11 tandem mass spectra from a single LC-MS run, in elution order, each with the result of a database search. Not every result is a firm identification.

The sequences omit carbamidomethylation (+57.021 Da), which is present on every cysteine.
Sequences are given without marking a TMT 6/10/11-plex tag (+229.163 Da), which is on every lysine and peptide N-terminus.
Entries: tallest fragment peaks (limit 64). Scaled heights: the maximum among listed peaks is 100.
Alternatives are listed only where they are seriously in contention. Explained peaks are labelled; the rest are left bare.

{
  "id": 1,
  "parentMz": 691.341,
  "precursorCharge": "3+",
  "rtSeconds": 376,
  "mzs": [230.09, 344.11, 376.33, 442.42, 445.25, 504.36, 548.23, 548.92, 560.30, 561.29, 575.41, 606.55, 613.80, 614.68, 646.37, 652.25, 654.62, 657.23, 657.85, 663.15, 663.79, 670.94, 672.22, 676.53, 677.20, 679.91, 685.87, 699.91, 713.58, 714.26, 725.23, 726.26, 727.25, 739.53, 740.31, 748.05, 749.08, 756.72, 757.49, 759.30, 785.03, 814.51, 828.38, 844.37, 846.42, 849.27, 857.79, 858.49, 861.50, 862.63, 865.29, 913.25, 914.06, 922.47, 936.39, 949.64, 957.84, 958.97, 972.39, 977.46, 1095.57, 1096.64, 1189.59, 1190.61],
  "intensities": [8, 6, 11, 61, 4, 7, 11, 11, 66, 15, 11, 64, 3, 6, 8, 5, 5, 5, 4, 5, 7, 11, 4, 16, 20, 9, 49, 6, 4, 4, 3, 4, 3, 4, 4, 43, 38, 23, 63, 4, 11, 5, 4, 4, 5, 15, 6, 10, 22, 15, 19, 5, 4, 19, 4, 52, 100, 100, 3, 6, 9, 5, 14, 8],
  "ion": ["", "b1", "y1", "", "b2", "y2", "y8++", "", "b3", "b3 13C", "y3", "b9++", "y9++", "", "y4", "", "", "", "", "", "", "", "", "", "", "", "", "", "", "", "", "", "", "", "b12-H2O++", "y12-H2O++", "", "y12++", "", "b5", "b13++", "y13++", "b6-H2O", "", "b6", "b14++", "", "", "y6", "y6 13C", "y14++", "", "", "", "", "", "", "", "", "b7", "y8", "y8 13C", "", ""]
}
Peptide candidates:
1) NTDQASMPDNTAAQK + a sodium ion in place of a proton (+21.982 Da) (site open) (good, 90%)

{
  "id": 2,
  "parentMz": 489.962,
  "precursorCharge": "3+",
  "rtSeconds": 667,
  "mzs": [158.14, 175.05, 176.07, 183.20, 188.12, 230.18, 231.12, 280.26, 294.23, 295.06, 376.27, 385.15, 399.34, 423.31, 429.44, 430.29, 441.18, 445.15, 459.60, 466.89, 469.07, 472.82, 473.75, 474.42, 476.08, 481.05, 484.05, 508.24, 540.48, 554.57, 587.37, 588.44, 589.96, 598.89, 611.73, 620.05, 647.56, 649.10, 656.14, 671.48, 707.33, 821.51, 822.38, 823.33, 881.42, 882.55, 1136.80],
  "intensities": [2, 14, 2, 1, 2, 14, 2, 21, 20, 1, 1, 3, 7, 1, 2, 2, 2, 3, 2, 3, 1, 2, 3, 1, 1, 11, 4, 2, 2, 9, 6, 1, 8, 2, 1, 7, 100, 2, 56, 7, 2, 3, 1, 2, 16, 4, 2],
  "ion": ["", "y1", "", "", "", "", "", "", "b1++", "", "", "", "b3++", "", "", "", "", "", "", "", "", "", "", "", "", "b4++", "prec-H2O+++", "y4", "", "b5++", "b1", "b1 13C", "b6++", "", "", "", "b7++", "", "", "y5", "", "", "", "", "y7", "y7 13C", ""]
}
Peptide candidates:
1) KPLYFADR (firm, 99%)
Molecular formula: C64[13C]8H112N14[15N]2O16; Calculated monoisotopic mass: 1466.8651 Da; Termini: one end was not made by the enzyme

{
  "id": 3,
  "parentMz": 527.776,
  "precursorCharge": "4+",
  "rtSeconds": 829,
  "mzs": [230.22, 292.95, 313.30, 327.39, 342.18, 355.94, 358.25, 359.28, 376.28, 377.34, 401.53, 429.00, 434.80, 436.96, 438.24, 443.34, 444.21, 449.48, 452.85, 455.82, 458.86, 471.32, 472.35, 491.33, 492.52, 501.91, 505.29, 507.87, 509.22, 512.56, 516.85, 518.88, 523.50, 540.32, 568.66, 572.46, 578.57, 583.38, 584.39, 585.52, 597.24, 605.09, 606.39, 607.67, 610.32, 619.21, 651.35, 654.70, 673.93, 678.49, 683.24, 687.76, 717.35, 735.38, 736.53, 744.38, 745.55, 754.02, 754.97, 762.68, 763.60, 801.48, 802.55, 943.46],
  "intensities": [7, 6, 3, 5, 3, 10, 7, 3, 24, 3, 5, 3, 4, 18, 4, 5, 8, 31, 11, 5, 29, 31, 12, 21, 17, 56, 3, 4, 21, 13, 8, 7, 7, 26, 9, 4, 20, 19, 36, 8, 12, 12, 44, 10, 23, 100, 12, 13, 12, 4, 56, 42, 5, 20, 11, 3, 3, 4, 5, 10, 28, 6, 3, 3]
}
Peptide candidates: none found

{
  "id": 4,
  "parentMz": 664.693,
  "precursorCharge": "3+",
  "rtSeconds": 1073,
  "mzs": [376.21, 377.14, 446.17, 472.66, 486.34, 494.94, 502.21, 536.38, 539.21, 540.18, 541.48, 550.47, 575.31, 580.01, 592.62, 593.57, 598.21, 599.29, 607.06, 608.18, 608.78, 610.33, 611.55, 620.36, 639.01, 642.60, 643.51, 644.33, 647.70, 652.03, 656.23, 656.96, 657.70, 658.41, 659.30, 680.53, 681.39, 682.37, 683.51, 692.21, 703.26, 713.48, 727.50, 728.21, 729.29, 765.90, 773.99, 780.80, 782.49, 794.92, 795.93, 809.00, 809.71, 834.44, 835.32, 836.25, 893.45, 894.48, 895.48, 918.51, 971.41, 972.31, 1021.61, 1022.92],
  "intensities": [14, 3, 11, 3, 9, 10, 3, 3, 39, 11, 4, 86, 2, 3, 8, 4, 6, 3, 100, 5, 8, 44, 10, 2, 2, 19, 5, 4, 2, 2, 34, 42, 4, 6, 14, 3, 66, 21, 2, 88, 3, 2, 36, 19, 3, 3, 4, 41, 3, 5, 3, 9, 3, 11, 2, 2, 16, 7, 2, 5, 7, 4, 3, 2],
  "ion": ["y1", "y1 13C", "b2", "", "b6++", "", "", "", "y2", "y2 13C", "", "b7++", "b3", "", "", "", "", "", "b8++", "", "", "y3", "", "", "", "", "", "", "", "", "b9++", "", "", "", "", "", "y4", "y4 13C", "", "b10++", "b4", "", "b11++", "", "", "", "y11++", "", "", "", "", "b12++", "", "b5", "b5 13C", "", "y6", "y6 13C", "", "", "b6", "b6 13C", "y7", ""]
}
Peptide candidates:
1) TN[+0.9840]EQMHQLVAAYK (firm, 98%)
Molecular formula: C82[13C]8H144N20[15N]2O26S; Calculated monoisotopic mass: 1991.0552 Da

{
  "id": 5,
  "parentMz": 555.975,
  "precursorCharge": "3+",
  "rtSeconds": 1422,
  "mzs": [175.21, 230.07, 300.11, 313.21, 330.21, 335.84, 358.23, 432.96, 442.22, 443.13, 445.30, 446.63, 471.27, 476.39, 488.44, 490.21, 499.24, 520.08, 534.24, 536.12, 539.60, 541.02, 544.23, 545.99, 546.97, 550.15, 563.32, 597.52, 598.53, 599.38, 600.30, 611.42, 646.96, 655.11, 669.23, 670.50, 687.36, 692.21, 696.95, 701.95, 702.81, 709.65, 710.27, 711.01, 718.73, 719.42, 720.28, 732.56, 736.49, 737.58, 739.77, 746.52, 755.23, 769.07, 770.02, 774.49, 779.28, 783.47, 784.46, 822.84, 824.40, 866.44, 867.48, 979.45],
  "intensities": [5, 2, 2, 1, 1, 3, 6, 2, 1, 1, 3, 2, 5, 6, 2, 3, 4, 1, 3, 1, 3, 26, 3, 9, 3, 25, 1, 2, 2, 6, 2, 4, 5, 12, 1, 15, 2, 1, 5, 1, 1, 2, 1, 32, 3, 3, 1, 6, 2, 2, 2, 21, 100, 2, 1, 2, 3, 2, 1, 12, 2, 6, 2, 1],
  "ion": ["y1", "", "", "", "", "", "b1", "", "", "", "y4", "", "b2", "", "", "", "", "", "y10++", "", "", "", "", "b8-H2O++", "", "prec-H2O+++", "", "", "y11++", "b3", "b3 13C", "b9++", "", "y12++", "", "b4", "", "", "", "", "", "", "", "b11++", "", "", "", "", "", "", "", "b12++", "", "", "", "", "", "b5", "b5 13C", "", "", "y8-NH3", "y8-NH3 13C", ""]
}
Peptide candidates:
1) QLQALSSELAQAR with a sodium ion in place of a proton (+21.982 Da) (unlocalised) (good, 90%)

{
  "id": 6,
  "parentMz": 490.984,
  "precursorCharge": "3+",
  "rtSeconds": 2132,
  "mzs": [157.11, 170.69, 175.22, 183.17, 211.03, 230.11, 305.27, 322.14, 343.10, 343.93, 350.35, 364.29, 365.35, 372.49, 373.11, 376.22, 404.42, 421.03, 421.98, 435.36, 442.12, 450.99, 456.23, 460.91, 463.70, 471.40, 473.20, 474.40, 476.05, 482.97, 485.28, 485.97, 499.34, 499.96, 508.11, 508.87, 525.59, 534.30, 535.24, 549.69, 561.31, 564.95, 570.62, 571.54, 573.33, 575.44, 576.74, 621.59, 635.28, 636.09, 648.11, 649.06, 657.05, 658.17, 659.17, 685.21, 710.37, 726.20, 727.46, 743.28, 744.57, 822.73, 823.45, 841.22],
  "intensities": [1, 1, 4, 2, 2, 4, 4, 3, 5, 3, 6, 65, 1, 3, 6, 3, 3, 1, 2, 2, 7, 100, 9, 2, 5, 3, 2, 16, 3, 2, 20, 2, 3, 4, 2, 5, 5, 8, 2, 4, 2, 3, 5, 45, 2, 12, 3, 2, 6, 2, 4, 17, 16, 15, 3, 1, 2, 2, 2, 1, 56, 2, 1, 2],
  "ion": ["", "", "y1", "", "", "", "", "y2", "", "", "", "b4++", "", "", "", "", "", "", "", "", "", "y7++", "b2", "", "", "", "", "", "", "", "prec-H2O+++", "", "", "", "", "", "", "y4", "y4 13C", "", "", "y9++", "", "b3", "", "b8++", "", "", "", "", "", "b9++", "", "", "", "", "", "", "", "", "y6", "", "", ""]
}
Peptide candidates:
1) LIN[+0.9840]RPIIVFR (firm, 99%)
Molecular formula: C67[13C]4H120N17[15N]O15; Calculated monoisotopic mass: 1469.9285 Da

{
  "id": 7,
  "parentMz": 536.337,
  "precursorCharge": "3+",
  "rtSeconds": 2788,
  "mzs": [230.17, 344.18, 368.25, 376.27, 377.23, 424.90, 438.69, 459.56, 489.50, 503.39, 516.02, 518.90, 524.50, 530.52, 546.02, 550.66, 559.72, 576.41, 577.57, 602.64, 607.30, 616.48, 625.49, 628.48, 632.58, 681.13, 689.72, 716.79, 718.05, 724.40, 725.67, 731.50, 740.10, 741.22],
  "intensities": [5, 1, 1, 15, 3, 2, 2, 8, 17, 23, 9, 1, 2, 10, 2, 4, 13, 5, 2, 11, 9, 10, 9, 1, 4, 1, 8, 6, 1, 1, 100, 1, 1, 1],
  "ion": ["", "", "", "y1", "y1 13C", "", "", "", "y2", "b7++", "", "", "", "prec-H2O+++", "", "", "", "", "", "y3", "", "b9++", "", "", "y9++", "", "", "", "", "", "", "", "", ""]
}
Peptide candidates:
1) NVQGIIEILK with a sodium ion in place of a proton (+21.982 Da); the site is not settled (good, 90%)

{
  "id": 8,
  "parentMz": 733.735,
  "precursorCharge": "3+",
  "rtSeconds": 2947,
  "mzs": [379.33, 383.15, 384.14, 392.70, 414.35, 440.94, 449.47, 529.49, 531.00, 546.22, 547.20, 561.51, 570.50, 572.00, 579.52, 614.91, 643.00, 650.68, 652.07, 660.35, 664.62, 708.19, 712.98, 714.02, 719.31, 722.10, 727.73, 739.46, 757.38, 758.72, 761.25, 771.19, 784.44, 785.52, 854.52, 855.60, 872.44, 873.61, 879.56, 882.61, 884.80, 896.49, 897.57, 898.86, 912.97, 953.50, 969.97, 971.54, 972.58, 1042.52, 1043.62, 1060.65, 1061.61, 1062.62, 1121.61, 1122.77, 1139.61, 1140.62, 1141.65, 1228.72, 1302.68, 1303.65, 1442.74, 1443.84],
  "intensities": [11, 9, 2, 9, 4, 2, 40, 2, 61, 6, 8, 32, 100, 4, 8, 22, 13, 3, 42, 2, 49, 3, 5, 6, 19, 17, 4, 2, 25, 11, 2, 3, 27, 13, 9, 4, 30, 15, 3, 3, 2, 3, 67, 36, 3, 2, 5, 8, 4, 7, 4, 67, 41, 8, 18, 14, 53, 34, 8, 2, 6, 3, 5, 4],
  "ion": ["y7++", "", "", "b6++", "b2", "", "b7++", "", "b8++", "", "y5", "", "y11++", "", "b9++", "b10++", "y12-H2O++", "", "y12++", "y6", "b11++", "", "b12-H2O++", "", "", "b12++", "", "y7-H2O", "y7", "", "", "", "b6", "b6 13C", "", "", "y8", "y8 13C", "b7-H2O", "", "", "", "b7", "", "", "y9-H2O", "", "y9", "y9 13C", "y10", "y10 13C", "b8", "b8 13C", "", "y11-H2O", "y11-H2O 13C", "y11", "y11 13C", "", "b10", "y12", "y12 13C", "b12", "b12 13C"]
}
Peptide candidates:
1) AIAELGIYPAVDPLDST[-18.0106]SR (speculative, 35%)
2) AIAELGIYPAVDPLDS[-18.0106]TSR (speculative, 25%)
3) AIAELGIYPAVDPLDSTS[-18.0106]R (speculative, 15%)
4) AIAELGIYPAVDPLD[-18.0106]STSR (speculative, 10%)
The peaks do not settle the modification site.

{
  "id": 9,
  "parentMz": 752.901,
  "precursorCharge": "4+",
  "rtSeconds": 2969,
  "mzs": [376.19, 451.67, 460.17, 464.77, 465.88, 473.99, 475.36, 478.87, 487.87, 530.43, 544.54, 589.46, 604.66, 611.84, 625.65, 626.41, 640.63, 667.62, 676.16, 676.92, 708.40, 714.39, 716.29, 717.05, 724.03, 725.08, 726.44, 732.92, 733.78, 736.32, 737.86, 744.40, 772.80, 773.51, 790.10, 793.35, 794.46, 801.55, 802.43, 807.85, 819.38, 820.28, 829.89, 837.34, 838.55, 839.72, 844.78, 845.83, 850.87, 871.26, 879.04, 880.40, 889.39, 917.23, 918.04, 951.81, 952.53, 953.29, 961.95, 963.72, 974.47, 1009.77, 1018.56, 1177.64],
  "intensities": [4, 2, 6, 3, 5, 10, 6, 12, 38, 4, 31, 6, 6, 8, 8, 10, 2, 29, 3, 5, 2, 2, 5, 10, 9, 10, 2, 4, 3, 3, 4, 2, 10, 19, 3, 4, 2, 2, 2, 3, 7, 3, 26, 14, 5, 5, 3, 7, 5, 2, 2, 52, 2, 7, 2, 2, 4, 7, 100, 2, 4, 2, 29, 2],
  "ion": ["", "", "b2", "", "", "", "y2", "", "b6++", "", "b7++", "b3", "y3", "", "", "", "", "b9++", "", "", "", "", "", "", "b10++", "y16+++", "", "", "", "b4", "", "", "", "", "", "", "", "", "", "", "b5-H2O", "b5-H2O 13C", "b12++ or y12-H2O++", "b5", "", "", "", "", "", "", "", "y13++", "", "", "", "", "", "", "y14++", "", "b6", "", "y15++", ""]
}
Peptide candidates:
1) DDEFTHLYT[-18.0106]LIVRPDNTYEVK (speculative, 35%)
2) DDEFTHLYTLIVRPDNT[-18.0106]YEVK (speculative, 35%)
3) DDEFTHLYTLIVRPD[-18.0106]NTYEVK (speculative, 15%)
4) another sequence or form (speculative, 15%)
The peaks do not settle the modification site.

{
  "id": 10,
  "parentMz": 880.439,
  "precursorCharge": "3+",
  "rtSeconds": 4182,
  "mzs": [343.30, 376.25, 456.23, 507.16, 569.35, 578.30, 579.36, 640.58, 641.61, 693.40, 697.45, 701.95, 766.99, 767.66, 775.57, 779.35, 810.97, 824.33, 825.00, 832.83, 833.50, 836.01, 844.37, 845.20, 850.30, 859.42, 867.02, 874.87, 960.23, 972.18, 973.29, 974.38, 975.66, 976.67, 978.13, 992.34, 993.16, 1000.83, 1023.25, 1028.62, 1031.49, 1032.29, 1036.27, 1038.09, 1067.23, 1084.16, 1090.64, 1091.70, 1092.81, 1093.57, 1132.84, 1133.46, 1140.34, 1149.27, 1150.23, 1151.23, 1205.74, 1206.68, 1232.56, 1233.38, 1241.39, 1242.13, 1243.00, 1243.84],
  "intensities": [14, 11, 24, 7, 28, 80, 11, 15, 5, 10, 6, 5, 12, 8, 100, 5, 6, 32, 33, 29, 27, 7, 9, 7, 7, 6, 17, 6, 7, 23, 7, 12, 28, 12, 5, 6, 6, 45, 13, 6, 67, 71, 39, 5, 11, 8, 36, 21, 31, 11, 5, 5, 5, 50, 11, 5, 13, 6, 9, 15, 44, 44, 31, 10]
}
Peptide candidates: unassigned

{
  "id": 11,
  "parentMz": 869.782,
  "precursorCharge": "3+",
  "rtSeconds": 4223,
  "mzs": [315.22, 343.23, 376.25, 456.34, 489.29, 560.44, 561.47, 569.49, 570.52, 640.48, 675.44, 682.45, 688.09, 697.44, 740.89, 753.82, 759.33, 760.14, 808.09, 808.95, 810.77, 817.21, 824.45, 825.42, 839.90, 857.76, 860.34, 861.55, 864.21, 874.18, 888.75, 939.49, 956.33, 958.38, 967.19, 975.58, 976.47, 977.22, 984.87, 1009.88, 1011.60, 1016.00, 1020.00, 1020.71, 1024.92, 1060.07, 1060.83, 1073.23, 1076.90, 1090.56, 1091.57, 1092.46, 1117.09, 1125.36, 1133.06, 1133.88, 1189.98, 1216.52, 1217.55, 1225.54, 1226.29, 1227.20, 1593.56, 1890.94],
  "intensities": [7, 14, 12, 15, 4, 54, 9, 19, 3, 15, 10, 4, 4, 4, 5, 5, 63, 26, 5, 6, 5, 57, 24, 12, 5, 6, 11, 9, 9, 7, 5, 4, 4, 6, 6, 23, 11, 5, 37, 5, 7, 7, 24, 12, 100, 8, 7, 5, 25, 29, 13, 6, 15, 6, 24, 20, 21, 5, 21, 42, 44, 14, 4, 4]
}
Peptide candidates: no reliable match

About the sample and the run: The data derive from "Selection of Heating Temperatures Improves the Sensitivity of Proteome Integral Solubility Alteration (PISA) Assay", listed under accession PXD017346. Material from Homo sapiens was analysed. Experimental condition: material: cell line lysate. The proteins were cleaved with trypsin. Peptides were fragmented with CID and the spectra were recorded on Orbitrap Fusion. MS2 resolution: low (0.5 m/z tolerance).